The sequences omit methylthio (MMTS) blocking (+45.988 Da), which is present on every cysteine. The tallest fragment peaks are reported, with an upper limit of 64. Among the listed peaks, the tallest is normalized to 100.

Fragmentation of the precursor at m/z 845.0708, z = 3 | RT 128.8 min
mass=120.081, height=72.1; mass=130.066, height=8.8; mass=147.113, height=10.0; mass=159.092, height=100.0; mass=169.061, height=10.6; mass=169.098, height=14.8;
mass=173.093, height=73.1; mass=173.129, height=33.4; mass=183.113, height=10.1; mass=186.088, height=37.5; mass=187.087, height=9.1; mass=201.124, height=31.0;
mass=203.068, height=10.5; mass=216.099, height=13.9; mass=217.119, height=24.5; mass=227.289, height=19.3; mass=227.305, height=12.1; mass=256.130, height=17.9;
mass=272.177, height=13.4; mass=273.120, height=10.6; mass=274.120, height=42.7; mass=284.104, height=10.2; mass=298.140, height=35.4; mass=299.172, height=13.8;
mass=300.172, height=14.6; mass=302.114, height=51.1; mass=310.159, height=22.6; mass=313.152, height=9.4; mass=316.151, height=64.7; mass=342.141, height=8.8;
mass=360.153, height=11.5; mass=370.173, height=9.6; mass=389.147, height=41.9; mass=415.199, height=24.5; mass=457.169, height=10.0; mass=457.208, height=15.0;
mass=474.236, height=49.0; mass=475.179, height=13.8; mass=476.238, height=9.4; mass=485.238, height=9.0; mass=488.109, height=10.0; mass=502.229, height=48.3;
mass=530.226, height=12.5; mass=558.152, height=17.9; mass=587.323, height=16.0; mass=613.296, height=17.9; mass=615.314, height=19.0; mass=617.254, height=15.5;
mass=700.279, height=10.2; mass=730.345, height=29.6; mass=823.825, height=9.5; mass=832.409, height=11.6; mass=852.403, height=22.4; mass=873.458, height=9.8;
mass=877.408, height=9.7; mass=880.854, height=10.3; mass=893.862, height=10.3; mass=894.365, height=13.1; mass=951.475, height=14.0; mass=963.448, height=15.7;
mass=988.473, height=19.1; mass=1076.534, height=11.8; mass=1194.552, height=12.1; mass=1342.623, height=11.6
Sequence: DSQNTFALLTTFNEVDMTNLMK 90%
Modified residues: none; Calculated monoisotopic mass: 2532.1876 Da; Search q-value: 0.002; Measured neutral mass: 2532.191 Da
Ions assigned:
mass=120.081, height=72.1 (imm. F); mass=130.066, height=8.8 (none); mass=147.113, height=10.0 (y1); mass=159.092, height=100.0 (none); mass=169.061, height=10.6 (none); mass=169.098, height=14.8 (none);
mass=173.093, height=73.1 (none); mass=173.129, height=33.4 (none); mass=183.113, height=10.1 (none); mass=186.088, height=37.5 (none); mass=187.087, height=9.1 (none); mass=201.124, height=31.0 (none);
mass=203.068, height=10.5 (b2); mass=216.099, height=13.9 (none); mass=217.119, height=24.5 (none); mass=227.289, height=19.3 (none); mass=227.305, height=12.1 (none); mass=256.130, height=17.9 (none);
mass=272.177, height=13.4 (none); mass=273.120, height=10.6 (none); mass=274.120, height=42.7 (none); mass=284.104, height=10.2 (none); mass=298.140, height=35.4 (none); mass=299.172, height=13.8 (none);
mass=300.172, height=14.6 (none); mass=302.114, height=51.1 (none); mass=310.159, height=22.6 (none); mass=313.152, height=9.4 (none); mass=316.151, height=64.7 (none); mass=342.141, height=8.8 (none);
mass=360.153, height=11.5 (none); mass=370.173, height=9.6 (none); mass=389.147, height=41.9 (none); mass=415.199, height=24.5 (none); mass=457.169, height=10.0 (none); mass=457.208, height=15.0 (none);
mass=474.236, height=49.0 (none); mass=475.179, height=13.8 (none); mass=476.238, height=9.4 (y8²⁺); mass=485.238, height=9.0 (none); mass=488.109, height=10.0 (none); mass=502.229, height=48.3 (none);
mass=530.226, height=12.5 (none); mass=558.152, height=17.9 (none); mass=587.323, height=16.0 (none); mass=613.296, height=17.9 (none); mass=615.314, height=19.0 (none); mass=617.254, height=15.5 (none);
mass=700.279, height=10.2 (none); mass=730.345, height=29.6 (none); mass=823.825, height=9.5 (none); mass=832.409, height=11.6 (none); mass=852.403, height=22.4 (y7); mass=873.458, height=9.8 (none);
mass=877.408, height=9.7 (b8); mass=880.854, height=10.3 (none); mass=893.862, height=10.3 (none); mass=894.365, height=13.1 (none); mass=951.475, height=14.0 (y8); mass=963.448, height=15.7 (none);
mass=988.473, height=19.1 (none); mass=1076.534, height=11.8 (none); mass=1194.552, height=12.1 (y10); mass=1342.623, height=11.6 (none)

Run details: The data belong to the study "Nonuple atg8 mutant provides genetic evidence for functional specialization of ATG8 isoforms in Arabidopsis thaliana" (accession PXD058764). The material is from Arabidopsis thaliana. Recorded for this sample: strain: Col-0; material: seedlings, 7-day-old; extract: streptavidin pull-down of biotinylated proteins, on-bead trypsin digest. The peptides result from digestion with trypsin. Precursors were fragmented using HCD; instrument: Orbitrap Exploris 480.